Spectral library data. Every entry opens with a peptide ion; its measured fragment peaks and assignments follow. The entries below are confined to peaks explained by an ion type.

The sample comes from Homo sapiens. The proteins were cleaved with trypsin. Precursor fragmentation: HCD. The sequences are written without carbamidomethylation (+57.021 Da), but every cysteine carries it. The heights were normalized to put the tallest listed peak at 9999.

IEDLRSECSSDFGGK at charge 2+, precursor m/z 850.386
1496.605 : 1420 = b13, 1440.593 : 1346 = y13-NH3, 1439.618 : 1572 = b12, 1292.544 : 6654 = b11, 1073.414 : 658 = y10, 857.348 : 548 = y8, 843.423 : 1404 = b7, 841.380 : 2414 = parent-H2O^2+
793.846 : 448 = y14^2+, 729.318 : 2143 = y13^2+, 697.321 : 730 = y7, 671.805 : 8508 = y12^2+, 627.349 : 655 = b5, 610.286 : 358 = y6, 523.252 : 552 = y5, 408.224 : 9999 = y4
358.160 : 425 = b3, 261.155 : 4768 = y3, 215.139 : 743 = a2, 204.134 : 3279 = y2, 186.124 : 666 = y2-H2O, 147.112 : 2755 = y1, 130.086 : 1721 = y1-NH3, 129.103 : 3539 = y1-H2O
120.081 : 1242 = immonium F
P(correct): 99%

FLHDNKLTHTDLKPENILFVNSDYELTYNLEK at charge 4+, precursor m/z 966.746
1734.830 : 2134 = y14, 1587.758 : 3691 = y13, 1488.688 : 9799 = y12, 1471.672 : 3291 = y12-NH3, 1470.683 : 2243 = y12-H2O, 1374.646 : 6000 = y11, 1287.613 : 5629 = y10, 1188.644 : 3962 = b20^2+
1172.587 : 5517 = y9, 1139.109 : 5375 = b19^2+, 1065.576 : 5336 = b18^2+, 1009.527 : 9999 = y8, 1009.032 : 4089 = b17^2+, 952.497 : 1943 = b16^2+, 880.480 : 7831 = y7, 782.425 : 2193 = b13^2+
767.396 : 7778 = y6, 759.740 : 4711 = b19^3+, 718.373 : 1638 = b12^2+, 710.717 : 3159 = b18^3+, 673.023 : 2590 = b17^3+, 666.347 : 4438 = y5, 503.284 : 2776 = y4, 470.265 : 2163 = internal ENIL
398.219 : 1600 = b3, 341.219 : 1994 = internal NIL
P(correct): 99%

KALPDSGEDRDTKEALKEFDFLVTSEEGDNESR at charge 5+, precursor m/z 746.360
1123.445 : 2862 = y10, 1022.399 : 3460 = y9, 935.362 : 2754 = y8, 863.936 : 1038 = b16^2+, 836.422 : 3587 = b22^3+ 13C, 836.090 : 1743 = b22^3+, 806.326 : 6888 = y7, 798.395 : 2930 = b8
788.310 : 1321 = y7-H2O, 749.374 : 1250 = b20^3+, 677.285 : 9999 = y6, 660.253 : 983 = y6-NH3, 505.237 : 4863 = y4, 391.195 : 1135 = y3, 313.223 : 3046 = b3, 300.119 : 1110 = internal PDS
296.195 : 1453 = b3-NH3, 295.213 : 2563 = b3-H2O, 263.102 : 1034 = internal FD, 262.151 : 3623 = y2, 235.107 : 1117 = internal FD-CO, 217.082 : 1618 = internal DT, 213.160 : 1266 = internal LV, 213.088 : 1266 = internal PD
201.124 : 1777 = internal VT, 200.140 : 1771 = b2, 189.087 : 2275 = internal TS, 185.165 : 3190 = internal LV-CO, 183.113 : 2622 = b2-NH3, 182.129 : 1071 = b2-H2O, 175.119 : 3623 = y1, 173.129 : 1410 = internal VT-CO
171.077 : 2118 = internal TS-H2O, 120.081 : 8323 = immonium F, 102.056 : 3578 = immonium E
P(correct): 99%